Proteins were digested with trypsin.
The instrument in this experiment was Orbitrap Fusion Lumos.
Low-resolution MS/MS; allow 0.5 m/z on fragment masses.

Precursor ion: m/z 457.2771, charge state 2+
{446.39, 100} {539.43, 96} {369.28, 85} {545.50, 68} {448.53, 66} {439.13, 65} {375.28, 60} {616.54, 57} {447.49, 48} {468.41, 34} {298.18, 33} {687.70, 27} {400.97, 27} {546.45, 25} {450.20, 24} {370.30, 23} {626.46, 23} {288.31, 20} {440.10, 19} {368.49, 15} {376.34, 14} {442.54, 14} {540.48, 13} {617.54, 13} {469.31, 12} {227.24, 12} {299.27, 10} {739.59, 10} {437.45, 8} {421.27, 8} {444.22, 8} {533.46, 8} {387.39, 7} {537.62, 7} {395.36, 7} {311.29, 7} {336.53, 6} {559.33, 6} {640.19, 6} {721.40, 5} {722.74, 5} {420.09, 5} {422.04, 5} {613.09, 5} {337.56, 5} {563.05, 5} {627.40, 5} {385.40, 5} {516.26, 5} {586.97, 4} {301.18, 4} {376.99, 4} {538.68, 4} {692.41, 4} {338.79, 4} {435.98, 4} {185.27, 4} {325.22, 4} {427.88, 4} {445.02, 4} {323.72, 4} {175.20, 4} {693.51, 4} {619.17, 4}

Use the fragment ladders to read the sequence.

Precursor m/z = 457.2771, charge = 2+, neutral mass = 912.540 Da.

For the y series, read from the C-terminus and start from water plus a proton (19.018):
y1 175.20: +156.18 = R
y2 288.31: +113.11 = L/I
y3 375.28: +86.97 = S
y4 446.39: +71.11 = A
y5 545.50: +99.11 = V
y6 616.54: +71.04 = A
Whole peptide (MH+) minus the last y ion: 297.01 = an unassigned stretch

b ladder, read from the N-terminal end, beginning with a proton (1.007):
b2 227.24: +226.23 = a gap consistent with E + P, or L/I + L/I
b3 298.18: +70.94 = A
b4 369.28: +71.10 = A
b5 468.41: +99.13 = V
b6 539.43: +71.02 = A
b7 626.46: +87.03 = S
b8 739.59: +113.13 = L/I
Last b ion to MH+ minus water: 155.95 = R

The steps fix {226.23}AAVASLR, where a mass stands for residues that they leave open. Each L may be isoleucine.

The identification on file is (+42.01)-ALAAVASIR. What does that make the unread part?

226.23 Da is (+42.01)-AL, whose residues add up to 226.132.
Calculated mass 912.539 Da; observed 912.540 Da.

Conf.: 99%
Peak identities: 446.39: y4; 539.43: b6; 369.28: b4; 545.50: y5; 448.53: prec-H2O 2+; 375.28: y3; 616.54: y6; 468.41: b5; 298.18: b3; 400.97: y8 2+; 546.45: y5 isotope; 370.30: b4 isotope; 626.46: b7; 288.31: y2; 376.34: y3 isotope; 540.48: b6 isotope; 617.54: y6 isotope; 469.31: b5 isotope; 227.24: b2; 739.59: b8; 627.40: b7 isotope; 175.20: y1